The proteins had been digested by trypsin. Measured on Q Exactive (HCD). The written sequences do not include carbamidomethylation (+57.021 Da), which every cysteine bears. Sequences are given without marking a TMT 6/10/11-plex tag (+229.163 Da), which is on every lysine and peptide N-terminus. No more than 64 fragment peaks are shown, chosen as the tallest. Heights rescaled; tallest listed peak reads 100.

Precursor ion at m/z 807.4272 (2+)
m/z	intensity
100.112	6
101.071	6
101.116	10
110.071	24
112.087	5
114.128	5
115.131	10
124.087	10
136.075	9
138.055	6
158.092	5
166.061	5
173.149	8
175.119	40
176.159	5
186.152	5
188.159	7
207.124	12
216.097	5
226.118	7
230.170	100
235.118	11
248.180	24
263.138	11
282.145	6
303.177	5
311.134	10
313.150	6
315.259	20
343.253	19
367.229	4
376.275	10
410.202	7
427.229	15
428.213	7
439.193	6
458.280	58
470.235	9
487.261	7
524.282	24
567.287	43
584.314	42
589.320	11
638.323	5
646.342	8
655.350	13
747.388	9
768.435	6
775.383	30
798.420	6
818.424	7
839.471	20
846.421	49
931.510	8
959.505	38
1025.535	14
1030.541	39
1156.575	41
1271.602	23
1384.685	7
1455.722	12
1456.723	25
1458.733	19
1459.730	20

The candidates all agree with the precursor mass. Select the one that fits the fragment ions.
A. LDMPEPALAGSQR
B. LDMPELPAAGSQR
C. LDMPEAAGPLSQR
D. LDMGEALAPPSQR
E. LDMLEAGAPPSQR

D; LDMGEALAPPSQR.

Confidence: very high
What each peak is: 175.119 = y1, 303.177 = y2, 487.261 = y4, 584.314 = y5, 655.350 = y6, 768.435 = y7, 839.471 = y8, 1025.535 = y10, 1156.575 = y11, 1271.602 = y12, 343.253 = b1, 458.280 = b2, 589.320 = b3, 646.342 = b4, 775.383 = b5, 846.421 = b6, 959.505 = b7, 1030.541 = b8, 158.092 = y1-17, 470.235 = y4-17, 567.287 = y5-17, 638.323 = y6-17, 315.259 = a1, 747.388 = a5, 818.424 = a6, 931.510 = a7, 798.420 = parent-18(2+), 216.097 = int. SQ, 282.145 = int. PPS, 313.150 = int. PSQ, 410.202 = int. PPSQ, 101.071 = imm(Q), 112.087 = imm(R-17), 230.170 = cleaved tag